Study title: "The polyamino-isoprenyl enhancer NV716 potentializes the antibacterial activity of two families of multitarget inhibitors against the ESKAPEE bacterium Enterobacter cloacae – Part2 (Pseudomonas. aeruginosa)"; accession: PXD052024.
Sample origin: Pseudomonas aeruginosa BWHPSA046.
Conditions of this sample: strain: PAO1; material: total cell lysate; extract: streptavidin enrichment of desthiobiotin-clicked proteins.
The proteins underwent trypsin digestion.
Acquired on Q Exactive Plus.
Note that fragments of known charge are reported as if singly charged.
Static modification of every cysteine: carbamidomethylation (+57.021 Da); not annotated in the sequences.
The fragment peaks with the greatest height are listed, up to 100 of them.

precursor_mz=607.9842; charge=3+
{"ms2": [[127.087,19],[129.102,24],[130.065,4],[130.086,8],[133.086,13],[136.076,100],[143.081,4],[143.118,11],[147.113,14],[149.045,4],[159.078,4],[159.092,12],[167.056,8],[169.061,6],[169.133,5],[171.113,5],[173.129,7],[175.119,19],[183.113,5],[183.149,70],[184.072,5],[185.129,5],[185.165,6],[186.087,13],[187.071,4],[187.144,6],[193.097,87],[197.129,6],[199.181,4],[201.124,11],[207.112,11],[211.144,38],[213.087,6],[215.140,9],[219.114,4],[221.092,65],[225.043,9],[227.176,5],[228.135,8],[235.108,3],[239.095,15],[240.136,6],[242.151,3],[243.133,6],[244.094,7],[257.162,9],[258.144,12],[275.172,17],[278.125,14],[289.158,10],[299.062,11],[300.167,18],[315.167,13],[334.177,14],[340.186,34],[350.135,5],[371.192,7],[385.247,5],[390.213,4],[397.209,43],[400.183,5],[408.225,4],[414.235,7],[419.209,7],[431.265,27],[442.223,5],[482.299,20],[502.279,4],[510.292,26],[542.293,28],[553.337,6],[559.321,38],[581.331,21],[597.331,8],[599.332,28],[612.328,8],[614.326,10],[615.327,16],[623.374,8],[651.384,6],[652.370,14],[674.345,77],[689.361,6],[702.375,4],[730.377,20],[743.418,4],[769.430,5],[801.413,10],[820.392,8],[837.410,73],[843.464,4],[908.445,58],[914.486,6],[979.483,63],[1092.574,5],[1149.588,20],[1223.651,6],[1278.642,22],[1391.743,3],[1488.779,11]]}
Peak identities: 147.11 -> y1, 275.17 -> y2, 431.27 -> y4, 559.32 -> y5, 674.35 -> y6, 837.41 -> y7, 419.21 -> y7(2+), 908.45 -> y8, 979.48 -> y9, 1092.57 -> y10, 1149.59 -> y11, 1278.64 -> y12, 1488.78 -> y14, 221.09 -> b2, 334.18 -> b3, 730.38 -> b7, 843.46 -> b8, 914.49 -> b9, 129.10 -> y1-H2O, 130.09 -> y1-NH3, 257.16 -> y2-H2O, 258.14 -> y2-NH3, 414.24 -> y4-NH3, 542.29 -> y5-NH3, 820.39 -> y7-NH3, 193.10 -> a2, 143.08 -> AA internal, 143.12 -> GI-CO internal, 159.08 -> EG-CO internal, 169.06 -> EG-H2O internal, 171.11 -> GI internal, 183.15 -> LP-CO internal, 185.13 -> IA internal, 186.09 -> QG internal, 187.07 -> EG internal, 207.11 -> AY-CO internal, 211.14 -> LP internal, 215.14 -> IE-CO internal, 228.14 -> VQ internal, 235.11 -> AY internal, 242.15 -> GIA internal, 243.13 -> IE internal, 244.09 -> DQ internal, 340.19 -> PIE internal, 350.14 -> AYD internal, 371.19 -> EGIA internal, 397.21 -> PIEG internal, 400.18 -> DQGV internal, 510.29 -> PIEGI internal, 581.33 -> PIEGIA internal, 136.08 -> Y immonium
Possible peptides:
- GYLPIEGIAAYDQGVQK (very strong, 99%)
Modified residues: none; Elemental formula: C83H128N20O26; Theoretical neutral mass: 1820.9309 Da; Intensity explained: 73%; Cleavages seen: 13 of 16; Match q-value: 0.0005; Protein's organism: Pseudomonas aeruginosa